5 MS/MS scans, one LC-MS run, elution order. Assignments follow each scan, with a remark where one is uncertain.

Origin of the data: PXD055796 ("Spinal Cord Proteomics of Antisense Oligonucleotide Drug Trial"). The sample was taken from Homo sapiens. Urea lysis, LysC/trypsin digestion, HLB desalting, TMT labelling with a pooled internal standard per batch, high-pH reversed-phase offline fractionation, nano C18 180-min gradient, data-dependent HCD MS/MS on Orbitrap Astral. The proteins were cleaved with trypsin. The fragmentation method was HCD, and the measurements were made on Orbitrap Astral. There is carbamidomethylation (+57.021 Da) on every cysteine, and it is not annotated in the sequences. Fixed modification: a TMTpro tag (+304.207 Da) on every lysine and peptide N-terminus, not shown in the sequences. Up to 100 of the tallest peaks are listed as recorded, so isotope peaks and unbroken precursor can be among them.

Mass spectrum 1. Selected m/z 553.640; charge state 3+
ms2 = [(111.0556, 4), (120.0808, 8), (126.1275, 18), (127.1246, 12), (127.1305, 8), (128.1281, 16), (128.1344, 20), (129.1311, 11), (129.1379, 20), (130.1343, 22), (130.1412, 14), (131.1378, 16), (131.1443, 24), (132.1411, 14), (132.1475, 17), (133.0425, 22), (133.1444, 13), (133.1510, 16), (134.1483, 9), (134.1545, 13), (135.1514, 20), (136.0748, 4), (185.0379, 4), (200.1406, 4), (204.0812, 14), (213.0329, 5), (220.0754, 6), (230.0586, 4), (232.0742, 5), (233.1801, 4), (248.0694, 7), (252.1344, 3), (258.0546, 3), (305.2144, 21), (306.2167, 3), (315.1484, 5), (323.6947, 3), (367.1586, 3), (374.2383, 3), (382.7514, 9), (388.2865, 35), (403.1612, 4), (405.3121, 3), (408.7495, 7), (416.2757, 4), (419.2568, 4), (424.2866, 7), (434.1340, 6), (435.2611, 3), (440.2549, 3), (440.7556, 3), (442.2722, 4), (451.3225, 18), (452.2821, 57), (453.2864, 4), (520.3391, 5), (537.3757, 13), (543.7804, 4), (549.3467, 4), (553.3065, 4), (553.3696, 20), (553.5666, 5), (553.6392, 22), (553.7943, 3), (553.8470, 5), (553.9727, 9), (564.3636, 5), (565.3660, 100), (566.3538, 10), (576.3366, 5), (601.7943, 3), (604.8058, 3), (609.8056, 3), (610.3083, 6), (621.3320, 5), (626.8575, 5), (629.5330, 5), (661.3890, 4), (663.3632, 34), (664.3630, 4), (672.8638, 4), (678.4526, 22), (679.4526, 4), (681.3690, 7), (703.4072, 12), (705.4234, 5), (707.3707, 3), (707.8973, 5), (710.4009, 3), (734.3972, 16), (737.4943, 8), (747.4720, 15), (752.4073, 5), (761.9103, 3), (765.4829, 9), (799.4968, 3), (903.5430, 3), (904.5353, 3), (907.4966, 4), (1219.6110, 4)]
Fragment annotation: 451.3225 is y1, 566.3538 is y2, 663.3632 is y3, 734.3972 is y4, 452.2821 is b1, 565.3660 is b2, 678.4526 is b3, 765.4829 is b4, 747.4720 is b4-H2O, 907.4966 is b5-H2O, 424.2866 is a1, 537.3757 is a2, 553.6392 is prec³⁺, 204.0812 is int(CA-CO), 220.0754 is int(SC-CO), 230.0586 is int(SC-H2O), 232.0742 is int(CA), 248.0694 is int(SC), 120.0808 is imm F, 133.0425 is imm C(cam), 305.2144 is tag ion, 126.1275 is tag reporter, 127.1246 is tag reporter, 127.1305 is tag reporter, 128.1281 is tag reporter, 128.1344 is tag reporter, 129.1311 is tag reporter, 129.1379 is tag reporter, 130.1343 is tag reporter, 130.1412 is tag reporter, 131.1378 is tag reporter, 131.1443 is tag reporter, 132.1411 is tag reporter, 132.1475 is tag reporter, 133.1444 is tag reporter, 133.1510 is tag reporter, 134.1483 is tag reporter, 134.1545 is tag reporter, 135.1514 is tag reporter, 306.2167 is tag ion isotope, 453.2864 is b1 isotope, 553.9727 is prec³⁺ isotope, 664.3630 is y3 isotope, 679.4526 is b3 isotope
ID: FILSCAD[Dehydrated]DK
Match confidence: medium, 70%
Competing matches: FILS[Dehydrated]CADDK, very low, 15%; another sequence or form, very low, 15%
The peaks do not settle the modification site.
Protein's organism: Homo sapiens

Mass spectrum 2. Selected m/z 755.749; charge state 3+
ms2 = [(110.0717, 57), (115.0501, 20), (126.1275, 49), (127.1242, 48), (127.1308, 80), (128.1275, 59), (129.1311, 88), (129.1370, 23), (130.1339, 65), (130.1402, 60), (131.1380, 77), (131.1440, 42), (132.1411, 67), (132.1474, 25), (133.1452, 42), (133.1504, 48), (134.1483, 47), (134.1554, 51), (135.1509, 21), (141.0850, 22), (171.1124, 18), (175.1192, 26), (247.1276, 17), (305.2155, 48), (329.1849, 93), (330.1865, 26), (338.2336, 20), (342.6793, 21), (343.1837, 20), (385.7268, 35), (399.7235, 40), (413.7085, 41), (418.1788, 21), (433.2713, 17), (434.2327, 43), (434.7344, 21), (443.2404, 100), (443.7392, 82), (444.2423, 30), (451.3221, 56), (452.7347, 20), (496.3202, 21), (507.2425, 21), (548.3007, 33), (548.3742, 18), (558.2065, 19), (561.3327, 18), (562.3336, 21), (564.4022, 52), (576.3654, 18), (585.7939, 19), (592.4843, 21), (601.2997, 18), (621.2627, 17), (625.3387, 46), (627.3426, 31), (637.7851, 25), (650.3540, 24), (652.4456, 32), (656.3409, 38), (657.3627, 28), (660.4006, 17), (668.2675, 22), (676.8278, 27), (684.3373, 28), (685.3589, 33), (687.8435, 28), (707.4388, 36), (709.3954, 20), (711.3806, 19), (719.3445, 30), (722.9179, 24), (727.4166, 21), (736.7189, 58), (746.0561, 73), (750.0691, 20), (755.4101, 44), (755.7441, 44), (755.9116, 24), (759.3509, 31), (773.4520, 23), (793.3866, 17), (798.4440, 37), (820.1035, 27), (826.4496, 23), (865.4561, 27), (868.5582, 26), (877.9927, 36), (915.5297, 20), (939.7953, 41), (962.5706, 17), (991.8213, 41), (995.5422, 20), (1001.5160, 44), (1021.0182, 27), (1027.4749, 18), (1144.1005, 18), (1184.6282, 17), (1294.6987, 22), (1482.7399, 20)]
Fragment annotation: 451.3221 is y1, 564.4022 is y2, 433.2713 is b1, 548.3007 is b2, 685.3589 is b3, 798.4440 is b4, 399.7235 is b4²⁺, 443.2404 is b5²⁺, 434.2327 is b5-H2O²⁺, 657.3627 is a3, 755.4101 is prec³⁺, 110.0717 is imm H, 305.2155 is tag ion, 126.1275 is tag reporter, 127.1242 is tag reporter, 127.1308 is tag reporter, 128.1275 is tag reporter, 129.1311 is tag reporter, 129.1370 is tag reporter, 130.1339 is tag reporter, 130.1402 is tag reporter, 131.1380 is tag reporter, 131.1440 is tag reporter, 132.1411 is tag reporter, 132.1474 is tag reporter, 133.1452 is tag reporter, 133.1504 is tag reporter, 134.1483 is tag reporter, 134.1554 is tag reporter, 135.1509 is tag reporter, 434.7344 is b5-H2O²⁺ isotope, 443.7392 is b5²⁺ isotope, 444.2423 is b5²⁺ 2nd isotope, 755.7441 is prec³⁺ isotope
ID: QDHLSWEWNLSIK isolated at M+1
Match confidence: high, 99%
Protein's organism: Homo sapiens

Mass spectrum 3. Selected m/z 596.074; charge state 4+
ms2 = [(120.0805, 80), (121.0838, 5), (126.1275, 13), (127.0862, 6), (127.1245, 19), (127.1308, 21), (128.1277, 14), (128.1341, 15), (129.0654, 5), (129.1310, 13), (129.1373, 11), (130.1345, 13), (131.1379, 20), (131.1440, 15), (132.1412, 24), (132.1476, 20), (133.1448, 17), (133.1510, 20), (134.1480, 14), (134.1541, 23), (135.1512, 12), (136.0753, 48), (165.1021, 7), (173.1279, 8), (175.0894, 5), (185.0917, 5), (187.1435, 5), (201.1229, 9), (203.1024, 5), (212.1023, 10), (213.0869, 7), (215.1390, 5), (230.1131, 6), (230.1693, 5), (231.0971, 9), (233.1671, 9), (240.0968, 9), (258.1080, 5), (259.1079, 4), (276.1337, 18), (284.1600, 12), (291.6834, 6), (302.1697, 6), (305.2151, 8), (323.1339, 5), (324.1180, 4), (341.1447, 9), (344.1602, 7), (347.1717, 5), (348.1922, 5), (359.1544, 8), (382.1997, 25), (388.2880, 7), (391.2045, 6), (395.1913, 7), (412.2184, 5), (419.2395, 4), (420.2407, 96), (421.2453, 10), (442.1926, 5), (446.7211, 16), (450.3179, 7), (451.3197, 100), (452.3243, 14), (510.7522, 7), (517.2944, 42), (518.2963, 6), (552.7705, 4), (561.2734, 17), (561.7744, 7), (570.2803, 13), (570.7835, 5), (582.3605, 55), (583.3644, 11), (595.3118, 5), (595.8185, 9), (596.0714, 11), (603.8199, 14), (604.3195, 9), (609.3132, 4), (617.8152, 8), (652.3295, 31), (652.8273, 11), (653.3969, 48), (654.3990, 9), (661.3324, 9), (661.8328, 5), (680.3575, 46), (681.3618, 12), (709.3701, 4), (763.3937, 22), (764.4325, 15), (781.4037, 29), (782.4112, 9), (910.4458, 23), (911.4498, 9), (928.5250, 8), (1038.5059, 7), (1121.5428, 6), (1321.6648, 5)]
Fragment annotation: 451.3197 is y1, 582.3605 is y2, 291.6834 is y2²⁺, 653.3969 is y3, 928.5250 is y5, 420.2407 is b1, 517.2944 is b2, 680.3575 is b3, 781.4037 is b4, 910.4458 is b5, 1038.5059 is b6, 764.4325 is y4-NH3, 763.3937 is b4-H2O, 1121.5428 is b7-H2O, 1321.6648 is b9-H2O, 595.8185 is prec⁴⁺, 173.1279 is int(IS-CO), 187.1435 is int(TI-CO), 201.1229 is int(IS), 203.1024 is int(TE-CO), 212.1023 is int(QT-H2O), 213.0869 is int(TE-H2O), 215.1390 is int(TI), 230.1131 is int(QT), 231.0971 is int(TE), 240.0968 is int(EQ-H2O), 258.1080 is int(EQ), 276.1337 is int(FQ), 284.1600 is int(TIS-H2O), 302.1697 is int(TIS), 341.1447 is int(TEQ-H2O), 347.1717 is int(FQA), 348.1922 is int(SLF), 359.1544 is int(TEQ), 120.0805 is imm F, 136.0753 is imm Y, 305.2151 is tag ion, 126.1275 is tag reporter, 127.1245 is tag reporter, 127.1308 is tag reporter, 128.1277 is tag reporter, 128.1341 is tag reporter, 129.1310 is tag reporter, 129.1373 is tag reporter, 130.1345 is tag reporter, 131.1379 is tag reporter, 131.1440 is tag reporter, 132.1412 is tag reporter, 132.1476 is tag reporter, 133.1448 is tag reporter, 133.1510 is tag reporter, 134.1480 is tag reporter, 134.1541 is tag reporter, 135.1512 is tag reporter, 121.0838 is imm F isotope, 421.2453 is b1 isotope, 452.3243 is y1 isotope, 518.2963 is b2 isotope, 583.3644 is y2 isotope, 596.0714 is prec⁴⁺ isotope, 654.3990 is y3 isotope, 681.3618 is b3 isotope, 782.4112 is b4 isotope, 911.4498 is b5 isotope
ID: DPYTEQTISLFQAMK isolated at M+1
Match confidence: high, 99%
Protein's organism: Homo sapiens

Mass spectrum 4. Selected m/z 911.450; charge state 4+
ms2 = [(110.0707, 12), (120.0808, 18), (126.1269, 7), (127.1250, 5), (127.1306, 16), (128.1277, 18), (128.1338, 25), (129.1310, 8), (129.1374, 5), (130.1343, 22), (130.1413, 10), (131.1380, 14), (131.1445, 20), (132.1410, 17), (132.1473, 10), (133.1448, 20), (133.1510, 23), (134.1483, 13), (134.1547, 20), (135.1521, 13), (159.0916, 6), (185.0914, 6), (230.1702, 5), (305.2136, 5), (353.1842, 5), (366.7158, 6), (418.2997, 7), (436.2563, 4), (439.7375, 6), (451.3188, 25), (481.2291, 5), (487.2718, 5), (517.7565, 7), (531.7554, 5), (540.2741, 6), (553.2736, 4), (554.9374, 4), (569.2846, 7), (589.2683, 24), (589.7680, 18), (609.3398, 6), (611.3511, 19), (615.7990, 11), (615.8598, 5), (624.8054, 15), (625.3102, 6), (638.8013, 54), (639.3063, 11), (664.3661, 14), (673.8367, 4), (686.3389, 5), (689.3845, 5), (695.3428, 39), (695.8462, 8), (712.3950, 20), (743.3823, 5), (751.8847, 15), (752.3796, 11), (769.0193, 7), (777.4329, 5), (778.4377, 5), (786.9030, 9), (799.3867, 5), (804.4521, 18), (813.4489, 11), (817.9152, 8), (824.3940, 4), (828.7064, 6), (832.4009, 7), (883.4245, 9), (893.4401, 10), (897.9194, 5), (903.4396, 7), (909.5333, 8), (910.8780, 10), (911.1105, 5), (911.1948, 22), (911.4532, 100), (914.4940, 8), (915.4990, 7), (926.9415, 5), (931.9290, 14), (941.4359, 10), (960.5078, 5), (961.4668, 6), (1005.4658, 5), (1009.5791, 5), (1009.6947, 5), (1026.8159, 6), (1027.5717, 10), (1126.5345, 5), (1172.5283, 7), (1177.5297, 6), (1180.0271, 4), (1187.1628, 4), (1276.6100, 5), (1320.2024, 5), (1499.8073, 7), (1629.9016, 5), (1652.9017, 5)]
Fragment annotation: 451.3188 is y1, 611.3511 is y2, 712.3950 is y3, 813.4489 is y4, 914.4940 is y5, 1027.5717 is y6, 436.2563 is b1, 664.3661 is b3, 824.3940 is b4, 961.4668 is b5, 481.2291 is b5²⁺, 531.7554 is b6²⁺, 1177.5297 is b7, 589.2683 is b7²⁺, 1276.6100 is b8, 638.8013 is b8²⁺, 695.3428 is b9²⁺, 751.8847 is b10²⁺, 1009.5791 is y6-H2O, 686.3389 is b9-H2O²⁺, 931.9290 is b13-H2O²⁺, 1005.4658 is b14-H2O²⁺, 911.1948 is prec⁴⁺, 110.0707 is imm H, 120.0808 is imm F, 305.2136 is tag ion, 126.1269 is tag reporter, 127.1250 is tag reporter, 127.1306 is tag reporter, 128.1277 is tag reporter, 128.1338 is tag reporter, 129.1310 is tag reporter, 129.1374 is tag reporter, 130.1343 is tag reporter, 130.1413 is tag reporter, 131.1380 is tag reporter, 131.1445 is tag reporter, 132.1410 is tag reporter, 132.1473 is tag reporter, 133.1448 is tag reporter, 133.1510 is tag reporter, 134.1483 is tag reporter, 134.1547 is tag reporter, 135.1521 is tag reporter, 589.7680 is b7²⁺ isotope, 639.3063 is b8²⁺ isotope, 695.8462 is b9²⁺ isotope, 752.3796 is b10²⁺ isotope, 911.4532 is prec⁴⁺ isotope, 915.4990 is y5 isotope
ID: MIDCHTDVILCMSFNTDGSLLTTTCK isolated at M+1
Match confidence: high, 98%
Protein's organism: Homo sapiens

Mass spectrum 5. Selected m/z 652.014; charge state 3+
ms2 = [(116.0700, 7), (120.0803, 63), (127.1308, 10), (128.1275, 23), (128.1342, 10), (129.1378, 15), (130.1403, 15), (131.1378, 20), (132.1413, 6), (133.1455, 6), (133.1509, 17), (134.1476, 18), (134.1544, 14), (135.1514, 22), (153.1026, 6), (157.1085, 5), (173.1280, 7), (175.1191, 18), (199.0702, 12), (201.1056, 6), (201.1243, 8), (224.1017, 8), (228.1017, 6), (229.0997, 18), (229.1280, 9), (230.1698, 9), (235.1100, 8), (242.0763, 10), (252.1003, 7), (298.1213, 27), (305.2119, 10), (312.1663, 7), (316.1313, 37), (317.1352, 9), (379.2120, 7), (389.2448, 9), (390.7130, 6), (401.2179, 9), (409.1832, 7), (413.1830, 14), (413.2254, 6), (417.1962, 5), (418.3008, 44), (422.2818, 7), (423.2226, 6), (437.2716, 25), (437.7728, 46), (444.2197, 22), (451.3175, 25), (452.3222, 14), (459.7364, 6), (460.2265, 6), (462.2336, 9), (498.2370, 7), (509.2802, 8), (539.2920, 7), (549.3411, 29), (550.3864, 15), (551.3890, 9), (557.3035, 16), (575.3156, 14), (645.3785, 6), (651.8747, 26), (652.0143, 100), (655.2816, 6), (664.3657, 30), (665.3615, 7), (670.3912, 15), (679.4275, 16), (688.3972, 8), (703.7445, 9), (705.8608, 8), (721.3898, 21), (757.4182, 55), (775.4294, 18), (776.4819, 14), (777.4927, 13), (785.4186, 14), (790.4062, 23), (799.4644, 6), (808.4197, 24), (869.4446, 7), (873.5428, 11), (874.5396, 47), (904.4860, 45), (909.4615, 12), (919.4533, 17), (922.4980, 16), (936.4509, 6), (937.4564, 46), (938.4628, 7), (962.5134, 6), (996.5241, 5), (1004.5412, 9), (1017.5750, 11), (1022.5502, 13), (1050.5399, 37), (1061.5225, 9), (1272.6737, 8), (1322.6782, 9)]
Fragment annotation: 175.1191 is y1, 462.2336 is y4, 575.3156 is y5, 688.3972 is y6, 757.4182 is y7, 379.2120 is y7²⁺, 904.4860 is y8, 1017.5750 is y9, 509.2802 is y9²⁺, 418.3008 is b1, 549.3411 is b2, 664.3657 is b3, 721.3898 is b4, 808.4197 is b5, 937.4564 is b6, 1050.5399 is b7, 157.1085 is y1-H2O, 229.1280 is y2-NH3, 444.2197 is y4-H2O, 557.3035 is y5-H2O, 670.3912 is y6-H2O, 1272.6737 is y12-H2O, 790.4062 is b5-H2O, 919.4533 is b6-H2O, 909.4615 is a6, 1022.5502 is a7, 652.0143 is prec³⁺, 120.0803 is imm F, 305.2119 is tag ion, 127.1308 is tag reporter, 128.1275 is tag reporter, 128.1342 is tag reporter, 129.1378 is tag reporter, 130.1403 is tag reporter, 131.1378 is tag reporter, 132.1413 is tag reporter, 133.1455 is tag reporter, 133.1509 is tag reporter, 134.1476 is tag reporter, 134.1544 is tag reporter, 135.1514 is tag reporter, 938.4628 is b6 isotope
ID: LMDGSEIFS[Dehydrated]LLESAR
Match confidence: low, 45%
Competing matches: LMDGSEIFSLLE[Dehydrated]SAR, very low, 35%; LMDGSEIFSLLES[Dehydrated]AR, very low, 5%; another sequence or form, very low, 15%
The peaks do not settle the modification site.
Protein's organism: Homo sapiens